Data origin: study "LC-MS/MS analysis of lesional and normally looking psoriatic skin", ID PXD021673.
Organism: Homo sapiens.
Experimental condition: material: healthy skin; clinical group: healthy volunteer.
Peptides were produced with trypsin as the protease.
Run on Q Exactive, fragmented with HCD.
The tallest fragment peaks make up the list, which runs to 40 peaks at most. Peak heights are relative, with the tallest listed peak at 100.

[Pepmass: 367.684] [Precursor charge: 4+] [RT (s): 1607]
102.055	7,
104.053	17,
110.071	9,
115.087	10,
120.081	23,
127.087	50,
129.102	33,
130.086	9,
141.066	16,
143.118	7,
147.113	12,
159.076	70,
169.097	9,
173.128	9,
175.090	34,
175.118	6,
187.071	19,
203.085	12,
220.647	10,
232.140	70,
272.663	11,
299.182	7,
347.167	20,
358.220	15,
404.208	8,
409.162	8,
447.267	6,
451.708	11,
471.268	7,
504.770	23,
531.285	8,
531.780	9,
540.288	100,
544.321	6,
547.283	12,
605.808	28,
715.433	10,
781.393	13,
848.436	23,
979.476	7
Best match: DAAMAARPHSIDGR, 99%
Formula: C59H98N22O20S | Matched intensity: 61% | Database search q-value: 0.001 | Source protein: Heterogeneous nuclear ribonucleoproteins A2/B1 (HNRNPA2B1, P22626) | Position in protein: 76-89 | Taxon: Homo sapiens | Precursor neutral mass: 1466.707 Da | Specificity: one end was not made by the enzyme | Order not fixed by the main ion series: D1-A2, A6-R7, P8-H9, S10-I11
Peak assignments:
175.118,y1+
232.140,y2+
347.167,y3+
547.283,y5+
781.393,y7+
504.770,y9++
540.288,y10++
605.808,y11++
404.208,y11+++
187.071,b2+
531.285,y10-H2O++
531.780,y10-NH3++
159.076,a2+
175.090,int(AM-CO)
203.085,int(AM)
299.182,int(AAR)
104.053,imm M
110.071,imm H